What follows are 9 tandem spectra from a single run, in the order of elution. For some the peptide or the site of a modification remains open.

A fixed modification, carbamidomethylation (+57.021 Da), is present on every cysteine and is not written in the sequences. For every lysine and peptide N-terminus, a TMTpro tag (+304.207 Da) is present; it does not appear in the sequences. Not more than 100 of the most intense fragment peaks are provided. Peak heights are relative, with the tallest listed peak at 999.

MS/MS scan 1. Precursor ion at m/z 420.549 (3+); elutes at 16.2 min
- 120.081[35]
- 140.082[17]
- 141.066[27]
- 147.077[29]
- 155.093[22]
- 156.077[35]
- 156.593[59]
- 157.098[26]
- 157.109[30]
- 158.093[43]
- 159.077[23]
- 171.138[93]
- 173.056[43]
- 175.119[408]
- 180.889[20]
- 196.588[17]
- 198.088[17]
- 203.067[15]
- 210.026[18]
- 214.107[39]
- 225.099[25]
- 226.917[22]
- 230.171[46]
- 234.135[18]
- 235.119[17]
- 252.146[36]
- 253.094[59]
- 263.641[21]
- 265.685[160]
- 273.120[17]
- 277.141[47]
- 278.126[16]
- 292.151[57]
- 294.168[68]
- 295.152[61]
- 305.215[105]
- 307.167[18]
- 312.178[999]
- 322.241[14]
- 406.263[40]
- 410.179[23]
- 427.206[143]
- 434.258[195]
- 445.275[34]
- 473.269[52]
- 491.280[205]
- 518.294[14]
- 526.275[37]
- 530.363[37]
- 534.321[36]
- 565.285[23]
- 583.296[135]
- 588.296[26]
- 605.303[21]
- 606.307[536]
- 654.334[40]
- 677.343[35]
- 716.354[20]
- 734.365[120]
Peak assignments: y2++ at 156.593 | int GV at 157.098 | y1-H2O+ at 157.109 | y1-NH3+ at 158.093 | int GD at 173.056 | y1+ at 175.119 | y3++ at 214.107 | int DH-CO at 225.099 | int DH at 253.094 | y4++ at 263.641 | y5++ at 292.151 | y2-H2O+ at 294.168 | y2-NH3+ at 295.152 | intact tag at 305.215 | y2+ at 312.178 | a1+ at 406.263 | y3-NH3+ at 410.179 | y3+ at 427.206 | b1+ at 434.258 | b2-H2O+ at 473.269 | b2+ at 491.280 | y4+ at 526.275 | y5-H2O+ at 565.285 | y5+ at 583.296 | b3-H2O+ at 588.296 | b3+ at 606.307 | y6+ at 654.334 | b4+ at 677.343 | b5-H2O+ at 716.354 | b5+ at 734.365
ID: EGDAGVDHR (confidence 0.99)

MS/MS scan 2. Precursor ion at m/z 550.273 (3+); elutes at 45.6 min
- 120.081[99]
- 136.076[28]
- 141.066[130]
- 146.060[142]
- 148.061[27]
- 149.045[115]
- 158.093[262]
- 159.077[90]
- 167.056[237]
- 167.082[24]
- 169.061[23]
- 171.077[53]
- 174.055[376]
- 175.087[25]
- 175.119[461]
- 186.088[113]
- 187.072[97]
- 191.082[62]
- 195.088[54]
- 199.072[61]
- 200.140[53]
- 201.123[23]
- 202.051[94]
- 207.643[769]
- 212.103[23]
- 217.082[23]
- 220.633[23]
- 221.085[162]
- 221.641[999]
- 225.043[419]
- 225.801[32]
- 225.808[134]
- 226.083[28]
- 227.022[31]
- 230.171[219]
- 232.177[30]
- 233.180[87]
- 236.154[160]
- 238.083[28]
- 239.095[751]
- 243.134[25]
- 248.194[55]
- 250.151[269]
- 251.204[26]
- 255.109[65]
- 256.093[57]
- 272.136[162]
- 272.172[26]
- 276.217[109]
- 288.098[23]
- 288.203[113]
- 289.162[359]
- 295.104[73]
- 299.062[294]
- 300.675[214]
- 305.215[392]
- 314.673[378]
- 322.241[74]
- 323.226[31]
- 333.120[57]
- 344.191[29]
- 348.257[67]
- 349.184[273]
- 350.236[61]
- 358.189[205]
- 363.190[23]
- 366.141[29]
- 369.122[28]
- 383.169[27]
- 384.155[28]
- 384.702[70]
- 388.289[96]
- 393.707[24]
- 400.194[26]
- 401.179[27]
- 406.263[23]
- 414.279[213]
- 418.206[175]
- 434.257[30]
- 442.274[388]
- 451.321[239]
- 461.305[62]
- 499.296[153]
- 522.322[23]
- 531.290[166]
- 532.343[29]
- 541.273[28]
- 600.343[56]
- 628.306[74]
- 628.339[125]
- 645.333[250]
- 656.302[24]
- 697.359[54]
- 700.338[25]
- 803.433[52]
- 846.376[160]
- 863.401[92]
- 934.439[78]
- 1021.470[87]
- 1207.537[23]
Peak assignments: y1-NH3+ at 158.093 | y1+ at 175.119 | y4++ at 221.641 | y5++ at 250.151 | y2+ at 272.172 | intact tag at 305.215 | y6++ at 314.673 | a1+ at 406.263 | b1+ at 434.257 | y4+ at 442.274 | y5+ at 499.296 | y6+ at 628.339 | b6+ at 1021.470 | b8+ at 1207.537
ID: ETNEQDEGVAPR (confidence 0.30) / HGESSWNQENR as its M+1 isotope (confidence 0.25)
Different peptides fit this precursor.

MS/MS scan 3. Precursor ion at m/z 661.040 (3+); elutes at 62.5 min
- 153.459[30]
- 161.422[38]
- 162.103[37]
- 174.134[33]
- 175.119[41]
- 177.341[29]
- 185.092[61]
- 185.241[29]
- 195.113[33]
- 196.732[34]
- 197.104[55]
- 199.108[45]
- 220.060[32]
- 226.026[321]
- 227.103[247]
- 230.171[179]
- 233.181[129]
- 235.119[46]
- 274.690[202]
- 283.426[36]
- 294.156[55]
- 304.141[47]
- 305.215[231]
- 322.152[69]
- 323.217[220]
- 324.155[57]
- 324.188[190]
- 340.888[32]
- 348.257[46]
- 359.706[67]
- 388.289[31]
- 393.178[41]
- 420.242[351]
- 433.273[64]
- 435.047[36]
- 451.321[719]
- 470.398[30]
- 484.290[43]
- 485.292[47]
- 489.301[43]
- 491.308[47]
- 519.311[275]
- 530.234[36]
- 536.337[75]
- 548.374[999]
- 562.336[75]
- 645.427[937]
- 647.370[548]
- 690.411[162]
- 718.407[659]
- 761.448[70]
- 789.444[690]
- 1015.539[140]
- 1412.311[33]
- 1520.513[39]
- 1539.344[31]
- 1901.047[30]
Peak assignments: int PS at 185.092 | int PP at 195.113 | int PE-CO at 199.108 | int PE at 227.103 | int HP at 235.119 | y2++ at 274.690 | int PSH-H2O at 304.141 | intact tag at 305.215 | int PSH at 322.152 | y3++ at 323.217 | int PEP at 324.155 | b1+ at 420.242 | y1+ at 451.321 | b2+ at 519.311 | y2+ at 548.374 | y3+ at 645.427 | b3+ at 647.370 | a4+ at 690.411 | b4+ at 718.407 | a5+ at 761.448 | b5+ at 789.444 | b7+ at 1015.539
ID: DVQAAPEPSHPPK (confidence 0.99)

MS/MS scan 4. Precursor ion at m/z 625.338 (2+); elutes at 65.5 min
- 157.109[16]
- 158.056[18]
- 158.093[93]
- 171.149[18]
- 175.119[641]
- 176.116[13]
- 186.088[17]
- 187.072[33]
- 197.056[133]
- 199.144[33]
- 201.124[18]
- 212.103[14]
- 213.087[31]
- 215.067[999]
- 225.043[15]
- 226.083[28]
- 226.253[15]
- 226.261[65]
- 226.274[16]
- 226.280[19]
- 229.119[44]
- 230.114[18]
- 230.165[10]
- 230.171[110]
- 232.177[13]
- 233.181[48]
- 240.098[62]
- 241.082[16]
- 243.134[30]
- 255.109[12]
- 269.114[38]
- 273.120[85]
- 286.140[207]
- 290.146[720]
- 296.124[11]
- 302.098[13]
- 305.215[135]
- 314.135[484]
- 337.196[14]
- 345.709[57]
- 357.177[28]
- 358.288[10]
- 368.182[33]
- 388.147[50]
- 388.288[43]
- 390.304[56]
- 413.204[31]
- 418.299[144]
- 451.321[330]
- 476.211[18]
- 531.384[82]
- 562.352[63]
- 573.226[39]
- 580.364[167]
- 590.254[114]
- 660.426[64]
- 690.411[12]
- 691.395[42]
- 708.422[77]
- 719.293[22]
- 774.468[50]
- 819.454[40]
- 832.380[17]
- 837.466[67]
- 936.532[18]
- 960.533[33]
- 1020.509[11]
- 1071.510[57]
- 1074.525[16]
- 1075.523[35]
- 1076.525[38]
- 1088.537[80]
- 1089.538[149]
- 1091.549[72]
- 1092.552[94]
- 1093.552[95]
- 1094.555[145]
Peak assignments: y1-H2O+ at 157.109 | y1-NH3+ at 158.093 | y1+ at 175.119 | y2-NH3+ at 273.120 | y2+ at 290.146 | int ADD at 302.098 | intact tag at 305.215 | int LEN at 357.177 | y3-NH3+ at 388.147 | a1+ at 390.304 | b1+ at 418.299 | y4+ at 476.211 | b2+ at 531.384 | y5-NH3+ at 573.226 | y5+ at 590.254 | b3+ at 660.426 | y6+ at 719.293 | b4+ at 774.468 | y7+ at 832.380 | b6+ at 960.533
ID: LLENADDR (confidence 0.99)

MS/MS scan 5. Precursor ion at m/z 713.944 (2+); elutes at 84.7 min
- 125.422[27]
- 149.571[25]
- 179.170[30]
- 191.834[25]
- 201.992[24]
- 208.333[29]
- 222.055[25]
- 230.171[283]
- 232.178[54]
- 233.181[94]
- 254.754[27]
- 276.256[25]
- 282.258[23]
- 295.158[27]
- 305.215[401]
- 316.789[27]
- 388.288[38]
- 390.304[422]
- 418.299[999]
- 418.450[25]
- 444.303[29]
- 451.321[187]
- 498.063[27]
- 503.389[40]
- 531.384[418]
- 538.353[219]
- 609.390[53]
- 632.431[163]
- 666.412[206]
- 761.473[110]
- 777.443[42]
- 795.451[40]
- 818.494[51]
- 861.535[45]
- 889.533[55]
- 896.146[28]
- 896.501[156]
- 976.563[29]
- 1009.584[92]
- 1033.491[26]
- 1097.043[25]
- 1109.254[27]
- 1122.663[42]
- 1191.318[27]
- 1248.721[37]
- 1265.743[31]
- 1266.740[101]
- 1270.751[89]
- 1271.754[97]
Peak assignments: intact tag at 305.215 | a1+ at 390.304 | b1+ at 418.299 | y1+ at 451.321 | a2+ at 503.389 | b2+ at 531.384 | y2+ at 538.353 | y3+ at 609.390 | b3+ at 632.431 | y4+ at 666.412 | b4+ at 761.473 | y5-H2O+ at 777.443 | y5+ at 795.451 | b5+ at 818.494 | a6+ at 861.535 | b6+ at 889.533 | y6+ at 896.501 | b7+ at 976.563 | y7+ at 1009.584
ID: LITEGASK (confidence 0.99)

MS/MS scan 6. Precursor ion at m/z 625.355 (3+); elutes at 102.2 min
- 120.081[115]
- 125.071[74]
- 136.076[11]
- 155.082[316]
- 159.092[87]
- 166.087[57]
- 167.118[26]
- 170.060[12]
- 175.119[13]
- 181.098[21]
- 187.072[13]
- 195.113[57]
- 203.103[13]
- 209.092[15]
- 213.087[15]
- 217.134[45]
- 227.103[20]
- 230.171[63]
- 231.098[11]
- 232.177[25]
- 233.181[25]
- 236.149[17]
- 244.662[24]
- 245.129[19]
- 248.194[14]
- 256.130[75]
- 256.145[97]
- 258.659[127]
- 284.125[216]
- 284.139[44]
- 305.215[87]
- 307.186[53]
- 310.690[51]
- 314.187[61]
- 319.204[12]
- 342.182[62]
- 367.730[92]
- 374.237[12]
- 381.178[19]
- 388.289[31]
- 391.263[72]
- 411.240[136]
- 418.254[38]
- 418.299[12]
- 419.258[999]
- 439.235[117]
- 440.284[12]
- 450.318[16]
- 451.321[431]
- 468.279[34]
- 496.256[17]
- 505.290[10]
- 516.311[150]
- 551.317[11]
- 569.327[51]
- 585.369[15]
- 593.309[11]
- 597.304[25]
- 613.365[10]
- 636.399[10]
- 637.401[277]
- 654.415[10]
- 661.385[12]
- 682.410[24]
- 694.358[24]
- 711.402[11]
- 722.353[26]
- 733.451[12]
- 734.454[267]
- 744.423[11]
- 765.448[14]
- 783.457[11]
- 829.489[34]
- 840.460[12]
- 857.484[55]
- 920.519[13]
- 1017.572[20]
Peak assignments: imm F at 120.081 | int PG at 155.082 | imm W at 159.092 | int PP-CO at 167.118 | int GE at 187.072 | int PP at 195.113 | int EP-H2O at 209.092 | int PF-CO at 217.134 | int EP at 227.103 | int PF at 245.129 | int PW-CO at 256.145 | int PGE at 284.125 | int PW at 284.139 | intact tag at 305.215 | y2-NH3++ at 310.690 | y2++ at 319.204 | int PPF at 342.182 | y3++ at 367.730 | int PGEP at 381.178 | a1+ at 391.263 | b1+ at 419.258 | int PPPF at 439.235 | y1+ at 451.321 | int PPFPG at 496.256 | b2+ at 516.311 | a3+ at 585.369 | int PPPFPG at 593.309 | b3+ at 613.365 | y2+ at 637.401 | y3+ at 734.454 | a5+ at 829.489 | b5-NH3+ at 840.460 | b5+ at 857.484 | y5+ at 920.519 | y6+ at 1017.572
ID: NPPPFPGEPWK (confidence 0.99)

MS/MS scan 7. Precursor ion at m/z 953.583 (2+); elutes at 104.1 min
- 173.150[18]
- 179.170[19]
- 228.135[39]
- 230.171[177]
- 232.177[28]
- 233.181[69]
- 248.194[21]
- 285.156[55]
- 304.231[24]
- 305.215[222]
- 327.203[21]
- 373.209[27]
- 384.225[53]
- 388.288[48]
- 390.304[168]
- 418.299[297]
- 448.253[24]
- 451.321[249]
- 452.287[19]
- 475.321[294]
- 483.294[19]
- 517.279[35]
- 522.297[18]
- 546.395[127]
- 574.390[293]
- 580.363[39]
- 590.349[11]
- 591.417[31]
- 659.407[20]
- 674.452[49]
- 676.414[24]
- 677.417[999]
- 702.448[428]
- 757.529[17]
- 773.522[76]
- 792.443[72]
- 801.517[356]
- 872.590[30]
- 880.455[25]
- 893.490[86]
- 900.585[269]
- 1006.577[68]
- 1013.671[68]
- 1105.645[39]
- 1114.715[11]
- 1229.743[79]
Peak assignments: int VQ at 228.135 | int GVQ at 285.156 | intact tag at 305.215 | int VQV at 327.203 | int GVQV at 384.225 | a1+ at 390.304 | b1+ at 418.299 | y1+ at 451.321 | b2+ at 475.321 | a3+ at 546.395 | b3+ at 574.390 | y2+ at 580.363 | y3-H2O+ at 659.407 | a4+ at 674.452 | y3+ at 677.417 | b4+ at 702.448 | a5+ at 773.522 | y4+ at 792.443 | b5+ at 801.517 | a6+ at 872.590 | y5+ at 893.490 | b6+ at 900.585 | y6+ at 1006.577 | b7+ at 1013.671 | y7+ at 1105.645 | b8+ at 1114.715 | b9+ at 1229.743
ID: LGVQVVITDPEK (confidence 0.99)

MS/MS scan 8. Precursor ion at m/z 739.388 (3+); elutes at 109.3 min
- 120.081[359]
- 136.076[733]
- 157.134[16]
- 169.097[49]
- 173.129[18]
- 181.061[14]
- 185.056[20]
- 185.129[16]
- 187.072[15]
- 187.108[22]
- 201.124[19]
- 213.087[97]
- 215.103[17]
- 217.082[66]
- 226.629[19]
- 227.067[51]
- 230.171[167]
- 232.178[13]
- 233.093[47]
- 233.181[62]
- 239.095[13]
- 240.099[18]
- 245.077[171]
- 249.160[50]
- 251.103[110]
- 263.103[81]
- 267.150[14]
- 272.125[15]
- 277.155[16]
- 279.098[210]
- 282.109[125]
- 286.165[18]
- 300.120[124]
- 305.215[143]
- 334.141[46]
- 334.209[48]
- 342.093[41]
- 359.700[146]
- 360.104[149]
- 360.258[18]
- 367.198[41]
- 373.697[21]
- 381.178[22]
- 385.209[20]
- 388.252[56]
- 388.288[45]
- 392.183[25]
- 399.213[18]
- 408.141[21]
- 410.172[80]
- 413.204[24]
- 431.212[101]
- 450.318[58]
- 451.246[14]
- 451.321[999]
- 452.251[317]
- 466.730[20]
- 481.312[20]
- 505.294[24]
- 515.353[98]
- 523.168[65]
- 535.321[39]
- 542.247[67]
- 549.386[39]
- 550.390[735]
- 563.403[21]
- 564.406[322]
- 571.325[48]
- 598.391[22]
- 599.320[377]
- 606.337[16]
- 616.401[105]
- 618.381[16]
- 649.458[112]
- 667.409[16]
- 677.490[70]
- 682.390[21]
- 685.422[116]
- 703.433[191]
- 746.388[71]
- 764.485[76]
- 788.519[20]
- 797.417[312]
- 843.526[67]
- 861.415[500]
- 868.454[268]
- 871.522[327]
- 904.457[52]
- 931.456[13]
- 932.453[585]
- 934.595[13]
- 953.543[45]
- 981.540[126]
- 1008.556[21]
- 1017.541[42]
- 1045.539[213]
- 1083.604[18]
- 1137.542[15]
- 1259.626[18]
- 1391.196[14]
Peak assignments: imm F at 120.081 | imm Y at 136.076 | int AL-CO at 157.134 | int AL at 185.129 | int DA at 187.072 | int DV-CO at 187.108 | int DV at 215.103 | int DE-CO at 217.082 | int DE-H2O at 227.067 | int DE at 245.077 | int LY-CO at 249.160 | int YD-CO at 251.103 | int FD at 263.103 | int LY at 277.155 | int YD at 279.098 | intact tag at 305.215 | int FDA at 334.141 | int DED-H2O at 342.093 | int DED at 360.104 | int LYD at 392.183 | int YDE at 408.141 | int FFD at 410.172 | y1+ at 451.321 | b1+ at 452.251 | int YDED at 523.168 | b2-CH4SO+ at 535.321 | y2+ at 550.390 | a2+ at 571.325 | b2+ at 599.320 | y3+ at 649.458 | b3-CH4SO+ at 682.390 | b3+ at 746.388 | y4+ at 764.485 | b4-CH4SO+ at 797.417 | b4+ at 861.415 | b5-CH4SO+ at 868.454 | a5+ at 904.457 | b5+ at 932.453 | b6-CH4SO+ at 981.540 | y6+ at 1008.556 | a6+ at 1017.541 | b6+ at 1045.539 | b8-CH4SO+ at 1259.626
ID: M[Oxidation]FFDALYDEDVVK (confidence 0.99)

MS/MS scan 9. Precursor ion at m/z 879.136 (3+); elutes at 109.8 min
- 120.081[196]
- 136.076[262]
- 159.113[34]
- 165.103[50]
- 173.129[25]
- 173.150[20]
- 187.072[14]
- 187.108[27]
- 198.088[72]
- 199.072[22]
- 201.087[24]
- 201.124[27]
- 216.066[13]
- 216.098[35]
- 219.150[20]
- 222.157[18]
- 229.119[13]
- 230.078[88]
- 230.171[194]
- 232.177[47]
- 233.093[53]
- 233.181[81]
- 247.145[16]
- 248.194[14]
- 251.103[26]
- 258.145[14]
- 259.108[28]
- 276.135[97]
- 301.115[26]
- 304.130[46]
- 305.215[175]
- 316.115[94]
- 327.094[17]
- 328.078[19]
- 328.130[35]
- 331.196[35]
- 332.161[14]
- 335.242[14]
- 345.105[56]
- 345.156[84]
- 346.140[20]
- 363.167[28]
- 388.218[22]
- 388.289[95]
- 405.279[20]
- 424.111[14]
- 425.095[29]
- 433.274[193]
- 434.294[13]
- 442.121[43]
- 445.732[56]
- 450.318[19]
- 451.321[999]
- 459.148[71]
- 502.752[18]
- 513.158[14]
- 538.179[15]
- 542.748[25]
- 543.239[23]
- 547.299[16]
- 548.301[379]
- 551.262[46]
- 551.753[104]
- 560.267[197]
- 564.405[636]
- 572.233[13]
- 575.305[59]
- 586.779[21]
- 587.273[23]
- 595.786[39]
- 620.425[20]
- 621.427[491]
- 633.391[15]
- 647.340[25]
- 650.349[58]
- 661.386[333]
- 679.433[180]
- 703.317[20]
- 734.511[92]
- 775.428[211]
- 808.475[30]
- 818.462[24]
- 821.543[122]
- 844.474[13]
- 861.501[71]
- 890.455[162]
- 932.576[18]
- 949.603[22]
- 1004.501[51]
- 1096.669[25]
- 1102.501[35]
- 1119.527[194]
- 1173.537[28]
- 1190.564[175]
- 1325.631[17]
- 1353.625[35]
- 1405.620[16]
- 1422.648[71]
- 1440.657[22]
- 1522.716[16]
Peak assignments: imm F at 120.081 | imm Y at 136.076 | int SV-CO at 159.113 | int SI-CO at 173.129 | int DA at 187.072 | int SV at 187.108 | int QS-H2O at 198.088 | int SI at 201.124 | int QS at 216.098 | int VF-CO at 219.150 | int DL at 229.119 | int ND at 230.078 | int YS-H2O at 233.093 | int VF at 247.145 | int YS at 251.103 | int SIG at 258.145 | int FQ at 276.135 | int NDA at 301.115 | intact tag at 305.215 | int DND at 345.105 | int FQS-H2O at 345.156 | int FQS at 363.167 | a1+ at 405.279 | b1+ at 433.274 | y1-NH3+ at 434.294 | y1+ at 451.321 | int NDND at 459.148 | b2+ at 548.301 | y2+ at 564.405 | y3+ at 621.427 | a3+ at 633.391 | b3+ at 661.386 | y4+ at 734.511 | b4+ at 775.428 | y5+ at 821.543 | b5+ at 890.455 | y6-NH3+ at 932.576 | y6+ at 949.603 | b6+ at 1004.501 | y7+ at 1096.669 | b7-NH3+ at 1102.501 | b7+ at 1119.527 | b8-NH3+ at 1173.537 | b8+ at 1190.564 | a9+ at 1325.631 | b9+ at 1353.625 | b10-H2O+ at 1422.648 | b10+ at 1440.657
ID: QDLNDNDAYSVFQSIGLK (confidence 0.99)

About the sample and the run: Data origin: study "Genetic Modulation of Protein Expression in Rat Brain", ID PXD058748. The sample was prepared from Rattus norvegicus. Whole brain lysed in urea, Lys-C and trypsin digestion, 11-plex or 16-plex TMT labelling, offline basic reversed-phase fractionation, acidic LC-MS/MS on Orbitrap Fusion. Sample details: material: whole brain. The peptides result from digestion with trypsin. These are HCD spectra acquired on Orbitrap Fusion.